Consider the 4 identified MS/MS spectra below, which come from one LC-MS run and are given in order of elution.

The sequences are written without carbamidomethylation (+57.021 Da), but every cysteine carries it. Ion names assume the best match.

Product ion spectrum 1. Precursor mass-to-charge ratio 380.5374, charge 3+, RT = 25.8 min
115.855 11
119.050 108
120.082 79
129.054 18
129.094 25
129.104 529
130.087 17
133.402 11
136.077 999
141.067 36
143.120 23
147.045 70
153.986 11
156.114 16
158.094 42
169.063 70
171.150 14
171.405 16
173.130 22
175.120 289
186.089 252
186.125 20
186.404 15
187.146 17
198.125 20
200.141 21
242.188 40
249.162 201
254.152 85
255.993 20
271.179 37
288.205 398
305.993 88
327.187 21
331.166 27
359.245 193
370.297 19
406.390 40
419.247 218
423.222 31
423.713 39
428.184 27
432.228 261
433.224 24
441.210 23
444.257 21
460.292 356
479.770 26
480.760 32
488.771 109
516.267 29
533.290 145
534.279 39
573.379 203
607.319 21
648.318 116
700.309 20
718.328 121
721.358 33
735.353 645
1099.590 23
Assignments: 175.120 -> y1, 288.205 -> y2, 419.247 -> y3, 533.290 -> y4, 648.318 -> y5, 735.353 -> y6, 432.228 -> y7++, 488.771 -> y8++, 607.319 -> b5, 721.358 -> b6, 158.094 -> y1-NH3, 271.179 -> y2-NH3, 516.267 -> y4-NH3, 718.328 -> y6-NH3, 423.222 -> y7-H2O++, 423.713 -> y7-NH3++, 479.770 -> y8-H2O++, 249.162 -> a2, 242.188 -> internal-LK, 331.166 -> internal-KSD, 136.077 -> imm(Y)
Top candidate: YLKSDNMIR (0.99)

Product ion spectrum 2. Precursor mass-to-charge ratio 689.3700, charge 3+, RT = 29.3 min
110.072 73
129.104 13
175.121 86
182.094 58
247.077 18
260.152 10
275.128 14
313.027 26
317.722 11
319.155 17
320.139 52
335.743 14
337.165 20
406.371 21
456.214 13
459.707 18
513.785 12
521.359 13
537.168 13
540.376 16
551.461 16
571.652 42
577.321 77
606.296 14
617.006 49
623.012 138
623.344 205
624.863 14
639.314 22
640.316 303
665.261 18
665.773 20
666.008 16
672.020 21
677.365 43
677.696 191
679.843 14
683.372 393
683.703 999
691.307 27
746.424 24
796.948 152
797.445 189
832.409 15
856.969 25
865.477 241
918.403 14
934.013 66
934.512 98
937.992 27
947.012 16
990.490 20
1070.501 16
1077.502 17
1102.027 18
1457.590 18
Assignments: 175.121 -> y1, 335.743 -> y5++, 624.863 -> y10++, 746.424 -> y12++, 796.948 -> y13++, 865.477 -> y14++, 577.321 -> y14+++, 934.013 -> y15++, 623.012 -> y15+++, 337.165 -> b3, 856.969 -> y14-NH3++, 182.094 -> b2-H2O, 319.155 -> b3-H2O, 320.139 -> b3-NH3, 456.214 -> b4-H2O, 937.992 -> b16-NH3++, 683.372 -> p-H2O+++, 683.703 -> p-NH3+++, 275.128 -> internal-HH, 110.072 -> imm(H), 623.344 -> y15+++ isotope, 797.445 -> y13++ isotope, 934.512 -> y15++ isotope
Top candidate: QAHHTDKFSSQELILRR (0.90)

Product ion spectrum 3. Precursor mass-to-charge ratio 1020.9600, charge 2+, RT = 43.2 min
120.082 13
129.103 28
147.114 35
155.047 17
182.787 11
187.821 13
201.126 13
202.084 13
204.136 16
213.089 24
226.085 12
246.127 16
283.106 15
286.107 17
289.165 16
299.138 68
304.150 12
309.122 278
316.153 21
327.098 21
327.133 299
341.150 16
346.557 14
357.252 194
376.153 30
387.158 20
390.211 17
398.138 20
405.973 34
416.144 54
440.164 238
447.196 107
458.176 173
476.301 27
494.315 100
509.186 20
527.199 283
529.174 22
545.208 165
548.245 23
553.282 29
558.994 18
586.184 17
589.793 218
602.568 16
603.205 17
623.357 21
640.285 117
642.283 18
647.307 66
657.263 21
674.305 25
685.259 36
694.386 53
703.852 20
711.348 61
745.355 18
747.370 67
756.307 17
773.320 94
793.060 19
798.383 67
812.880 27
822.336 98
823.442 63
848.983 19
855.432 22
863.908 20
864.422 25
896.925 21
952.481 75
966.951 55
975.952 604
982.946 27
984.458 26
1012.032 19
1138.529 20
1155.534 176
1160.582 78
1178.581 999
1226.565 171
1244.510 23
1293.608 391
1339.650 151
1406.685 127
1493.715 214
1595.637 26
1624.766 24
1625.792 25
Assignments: 147.114 -> y1, 357.252 -> y3, 494.315 -> y4, 623.357 -> y5, 694.386 -> y6, 823.442 -> y7, 952.481 -> y8, 1178.581 -> y10, 589.793 -> y10++, 1293.608 -> y11, 647.307 -> y11++, 1406.685 -> y12, 703.852 -> y12++, 1493.715 -> y13, 747.370 -> y13++, 1624.766 -> y14, 812.880 -> y14++, 129.103 -> y1-H2O, 476.301 -> y4-H2O, 1160.582 -> y10-H2O, 316.153 -> internal-SLD, 447.196 -> internal-MSLD
Top candidate: [+42.0106]-DSATMSLDPEEEAEHPIK (0.99)

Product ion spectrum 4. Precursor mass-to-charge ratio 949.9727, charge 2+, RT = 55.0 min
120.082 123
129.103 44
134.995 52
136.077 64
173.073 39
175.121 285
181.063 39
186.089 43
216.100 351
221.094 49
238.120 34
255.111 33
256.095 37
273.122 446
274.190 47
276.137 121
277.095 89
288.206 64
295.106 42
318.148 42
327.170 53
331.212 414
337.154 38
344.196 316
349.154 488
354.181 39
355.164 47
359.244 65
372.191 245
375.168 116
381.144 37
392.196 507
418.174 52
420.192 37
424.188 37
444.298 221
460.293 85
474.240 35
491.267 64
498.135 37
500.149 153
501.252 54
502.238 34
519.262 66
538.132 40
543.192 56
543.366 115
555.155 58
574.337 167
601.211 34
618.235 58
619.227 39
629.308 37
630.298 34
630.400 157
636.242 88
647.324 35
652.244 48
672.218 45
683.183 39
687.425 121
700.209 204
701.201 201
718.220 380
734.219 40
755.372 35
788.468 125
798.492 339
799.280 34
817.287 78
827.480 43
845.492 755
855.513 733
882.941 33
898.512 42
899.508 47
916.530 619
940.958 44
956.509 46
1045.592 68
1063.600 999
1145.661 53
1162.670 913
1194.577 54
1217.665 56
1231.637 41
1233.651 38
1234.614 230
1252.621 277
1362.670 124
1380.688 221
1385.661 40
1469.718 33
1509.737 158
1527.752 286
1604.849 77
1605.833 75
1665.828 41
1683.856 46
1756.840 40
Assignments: 175.121 -> y1, 288.206 -> y2, 359.244 -> y3, 460.293 -> y4, 574.337 -> y5, 687.425 -> y6, 788.468 -> y7, 845.492 -> y8, 916.530 -> y9, 1063.600 -> y10, 1162.670 -> y11, 827.480 -> y8-H2O, 898.512 -> y9-H2O, 899.508 -> y9-NH3, 1045.592 -> y10-H2O, 276.137 -> internal-FAG, 120.082 -> imm(F), 136.077 -> imm(Y)
Top candidate: [+42.0106]-YGQCWVFAGTLNTALR (0.99)

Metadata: The sample under study is from Homo sapiens. The protease here was trypsin. Tandem mass spectra were obtained by HCD.